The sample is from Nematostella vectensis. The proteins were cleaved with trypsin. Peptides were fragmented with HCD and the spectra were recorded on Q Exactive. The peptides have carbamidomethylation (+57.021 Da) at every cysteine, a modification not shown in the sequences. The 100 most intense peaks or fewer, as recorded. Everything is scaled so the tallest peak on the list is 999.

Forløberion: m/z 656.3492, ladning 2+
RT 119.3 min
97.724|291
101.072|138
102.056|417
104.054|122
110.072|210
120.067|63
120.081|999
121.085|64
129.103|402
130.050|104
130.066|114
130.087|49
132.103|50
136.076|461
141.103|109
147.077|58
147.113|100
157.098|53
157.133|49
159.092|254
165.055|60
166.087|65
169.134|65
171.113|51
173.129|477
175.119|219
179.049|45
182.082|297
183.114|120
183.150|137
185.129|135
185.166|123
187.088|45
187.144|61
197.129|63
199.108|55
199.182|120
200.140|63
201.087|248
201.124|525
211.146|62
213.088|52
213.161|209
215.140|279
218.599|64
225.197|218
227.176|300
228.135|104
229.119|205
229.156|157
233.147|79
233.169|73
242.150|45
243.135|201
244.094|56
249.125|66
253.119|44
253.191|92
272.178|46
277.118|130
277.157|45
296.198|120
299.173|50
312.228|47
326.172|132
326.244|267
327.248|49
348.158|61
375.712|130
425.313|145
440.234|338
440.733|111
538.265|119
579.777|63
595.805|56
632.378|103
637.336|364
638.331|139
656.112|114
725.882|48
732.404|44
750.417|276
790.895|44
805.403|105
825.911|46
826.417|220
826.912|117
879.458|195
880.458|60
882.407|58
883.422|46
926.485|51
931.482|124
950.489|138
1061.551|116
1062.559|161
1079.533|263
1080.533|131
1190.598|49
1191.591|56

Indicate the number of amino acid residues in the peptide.
Length: 12 residues.

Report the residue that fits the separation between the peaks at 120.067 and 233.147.
The distance between the peaks is 113.080, which fits the residue mass of leucine or isoleucine (L/I), 113.084.

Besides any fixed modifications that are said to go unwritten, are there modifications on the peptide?
The answer is no.

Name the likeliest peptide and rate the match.
  HDLTAVIEAELT - very strong, 99%

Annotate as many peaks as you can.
[(102.056, "y1-H2O"), (110.072, "H immonium"), (120.067, "y1"), (215.140, "y2-H2O"), (233.147, "y2"), (375.712, "b7^2+"), (440.234, "b8^2+"), (440.733, "b8^2+ isotope"), (538.265, "b5"), (637.336, "b6"), (732.404, "b7-H2O"), (750.417, "b7"), (879.458, "b8"), (880.458, "b8 isotope"), (950.489, "b9"), (1079.533, "b10"), (1080.533, "b10 isotope")]

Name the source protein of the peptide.
Uncharacterized protein (NEMVEDRAFT_v1g245778, A7SJY6), residues 218 to 229.